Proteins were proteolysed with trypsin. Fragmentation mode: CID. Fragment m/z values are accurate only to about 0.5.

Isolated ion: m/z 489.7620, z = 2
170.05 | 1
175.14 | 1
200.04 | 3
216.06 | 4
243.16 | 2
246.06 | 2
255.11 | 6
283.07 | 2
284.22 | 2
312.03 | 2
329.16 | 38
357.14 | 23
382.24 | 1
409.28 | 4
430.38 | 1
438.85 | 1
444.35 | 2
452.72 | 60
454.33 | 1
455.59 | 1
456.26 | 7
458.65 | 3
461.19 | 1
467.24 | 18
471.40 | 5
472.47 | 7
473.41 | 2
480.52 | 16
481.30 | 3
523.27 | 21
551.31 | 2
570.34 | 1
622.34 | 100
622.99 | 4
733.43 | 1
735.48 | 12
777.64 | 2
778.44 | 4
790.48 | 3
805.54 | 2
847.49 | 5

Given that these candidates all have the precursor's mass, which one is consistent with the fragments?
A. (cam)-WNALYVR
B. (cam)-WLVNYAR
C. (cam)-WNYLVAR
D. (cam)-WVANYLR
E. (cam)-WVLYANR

Chosen: B ((cam)-WLVNYAR). A count of matched b and y ions gives 2 for A, 11 for B, 5 for C, 3 for D and 4 for E.

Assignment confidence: 90%
Annotated peaks: 622.34 -> y_5, 329.16 -> a_2, 357.14 -> b_2, 523.27 -> y_4, 480.52 -> parent-H2O²⁺, 735.48 -> y_6, 456.26 -> b_3, 216.06 -> a_1, 409.28 -> y_3, 246.06 -> y_2